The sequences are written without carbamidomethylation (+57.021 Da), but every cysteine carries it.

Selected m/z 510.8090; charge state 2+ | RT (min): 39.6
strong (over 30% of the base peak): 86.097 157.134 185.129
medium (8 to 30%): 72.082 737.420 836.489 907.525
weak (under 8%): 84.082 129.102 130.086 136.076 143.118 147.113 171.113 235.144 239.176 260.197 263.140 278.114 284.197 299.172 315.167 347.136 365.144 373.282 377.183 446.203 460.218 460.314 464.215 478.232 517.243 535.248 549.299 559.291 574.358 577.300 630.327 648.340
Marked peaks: 147.113 (y1), 260.197 (y2), 373.282 (y3), 460.314 (y4), 574.358 (y5), 737.420 (y6), 836.489 (y7), 907.525 (y8), 185.129 (b2), 284.197 (b3), 648.340 (b6), 129.102 (y1-18), 130.086 (y1-17), 630.327 (b6-18), 157.134 (a2), 143.118 (AV-28 internal), 171.113 (AV internal), 235.144 (VY-28 internal), 263.140 (VY internal), 278.114 (YN internal), 315.167 (NSI internal), 347.136 (YNS-18 internal), 365.144 (YNS internal), 377.183 (VYN internal), 464.215 (VYNS internal), 478.232 (YNSI internal), 72.082 (imm V), 84.082 (imm K-17), 86.097 (imm L/I), 136.076 (imm Y)
Leading candidate: IAVYNSILK, 0.99
Formula: C48H81N11O13 | Backbone bonds with an ion: 8 of 8 | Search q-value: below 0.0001 | Taxon: Photorhabdus laumondii | Measured neutral mass: 1019.603 Da | Order taken from the database: none

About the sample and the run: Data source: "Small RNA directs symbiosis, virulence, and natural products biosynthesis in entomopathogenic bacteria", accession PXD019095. The sample was sourced from Photorhabdus laumondii. Proteins were proteolysed with trypsin. Measurements were performed with Q Exactive as the instrument.